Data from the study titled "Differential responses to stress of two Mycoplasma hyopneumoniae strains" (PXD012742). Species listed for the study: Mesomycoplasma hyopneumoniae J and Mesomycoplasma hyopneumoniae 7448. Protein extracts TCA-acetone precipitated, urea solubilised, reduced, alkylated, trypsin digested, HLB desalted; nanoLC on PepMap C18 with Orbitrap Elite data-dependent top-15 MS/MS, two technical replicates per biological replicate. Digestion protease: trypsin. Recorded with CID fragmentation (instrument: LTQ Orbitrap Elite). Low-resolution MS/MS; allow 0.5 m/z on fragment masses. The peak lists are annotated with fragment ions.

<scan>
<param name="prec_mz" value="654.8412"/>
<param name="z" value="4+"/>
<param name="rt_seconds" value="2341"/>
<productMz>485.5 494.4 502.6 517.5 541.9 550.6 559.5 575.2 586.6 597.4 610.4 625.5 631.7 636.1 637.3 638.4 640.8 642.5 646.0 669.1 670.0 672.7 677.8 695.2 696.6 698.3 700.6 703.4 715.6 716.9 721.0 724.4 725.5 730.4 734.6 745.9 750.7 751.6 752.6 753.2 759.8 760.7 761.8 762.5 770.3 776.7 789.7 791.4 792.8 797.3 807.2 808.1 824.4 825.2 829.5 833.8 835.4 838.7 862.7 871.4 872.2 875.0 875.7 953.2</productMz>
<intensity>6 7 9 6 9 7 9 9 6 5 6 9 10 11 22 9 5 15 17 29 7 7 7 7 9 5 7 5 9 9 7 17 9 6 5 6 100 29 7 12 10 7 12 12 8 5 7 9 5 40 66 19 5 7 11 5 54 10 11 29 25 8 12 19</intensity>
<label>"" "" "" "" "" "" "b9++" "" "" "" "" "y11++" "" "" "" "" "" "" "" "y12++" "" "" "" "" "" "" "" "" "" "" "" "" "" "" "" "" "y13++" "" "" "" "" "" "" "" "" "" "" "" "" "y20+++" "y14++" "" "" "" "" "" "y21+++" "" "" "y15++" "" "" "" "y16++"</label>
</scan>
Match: INKNNQYQ(+0.98)IYSTDIDKIFAQAK
Match confidence: tentative
Other candidates: INKNNQYQIYSTDIDKIFAQ(+0.98)AK [doubtful]
Observed mass: 2615.336 Da